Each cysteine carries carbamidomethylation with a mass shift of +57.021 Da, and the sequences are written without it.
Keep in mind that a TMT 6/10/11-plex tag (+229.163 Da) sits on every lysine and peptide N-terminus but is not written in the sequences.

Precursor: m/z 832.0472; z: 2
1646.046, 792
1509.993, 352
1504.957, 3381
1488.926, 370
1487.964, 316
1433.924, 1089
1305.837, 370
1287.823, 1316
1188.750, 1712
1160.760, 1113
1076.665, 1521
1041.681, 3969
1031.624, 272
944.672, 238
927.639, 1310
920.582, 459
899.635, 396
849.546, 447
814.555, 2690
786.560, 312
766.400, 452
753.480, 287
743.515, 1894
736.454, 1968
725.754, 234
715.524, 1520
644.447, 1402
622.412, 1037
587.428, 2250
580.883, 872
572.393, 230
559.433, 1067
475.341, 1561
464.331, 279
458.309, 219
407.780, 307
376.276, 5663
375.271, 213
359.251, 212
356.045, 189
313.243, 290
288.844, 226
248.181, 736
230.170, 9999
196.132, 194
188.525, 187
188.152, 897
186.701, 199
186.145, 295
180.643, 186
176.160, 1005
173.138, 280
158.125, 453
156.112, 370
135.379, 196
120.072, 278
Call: KGVAINFVK
Estimated confidence: confident
Modified residues: only the fixed ones
Molecular formula: C70[13C]12H138N15[15N]3O17
Calculated mass: 1662.0801 Da
Matched intensity: 73%
Source protein: Eukaryotic initiation factor 4A-III (EIF4A3, P38919)
Precursor neutral mass: 1662.080 Da
Order taken from the database: none
Interpreted peaks:
  230.17 intact tag
  359.25 y1-NH3+
  376.28 y1+
  407.78 b4++
  475.34 y2+
  559.43 a1+
  587.43 b1+
  622.41 y3+
  644.45 b2+
  715.52 a3+
  736.45 y4+
  743.52 b3+
  786.56 a4+
  814.56 b4+
  849.55 y5+
  920.58 y6+
  927.64 b5+
  1041.68 b6+
  1076.67 y8+
  1160.76 a7+
  1188.75 b7+
  1287.82 b8+

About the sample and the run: Organism: Homo sapiens. The protein sample was treated with trypsin for digestion. Instrument used: Q Exactive.